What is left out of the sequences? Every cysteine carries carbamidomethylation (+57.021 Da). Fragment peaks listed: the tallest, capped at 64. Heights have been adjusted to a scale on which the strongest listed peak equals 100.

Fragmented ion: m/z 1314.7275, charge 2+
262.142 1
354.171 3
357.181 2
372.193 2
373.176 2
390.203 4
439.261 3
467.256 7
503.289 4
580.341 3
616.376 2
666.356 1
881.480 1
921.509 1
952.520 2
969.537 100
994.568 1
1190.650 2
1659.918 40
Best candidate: TITGLNVLRIINEPTAAAIAYGLDK picked at isotope +1 (confidence 30%); or TITGLN[Deamidated]VLRIINEPTAAAIAYGLDK (confidence 15%); or TITGLNVLRIIN[Deamidated]EPTAAAIAYGLDK (confidence 15%)
Interpreted peaks for the first candidate: y16 (1659.918); internal-INE (357.181); y12 (1190.650); y6 (666.356); y9 (921.509); y2 (262.142)

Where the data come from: Origin (species): Homo sapiens. How were the ions fragmented? By HCD.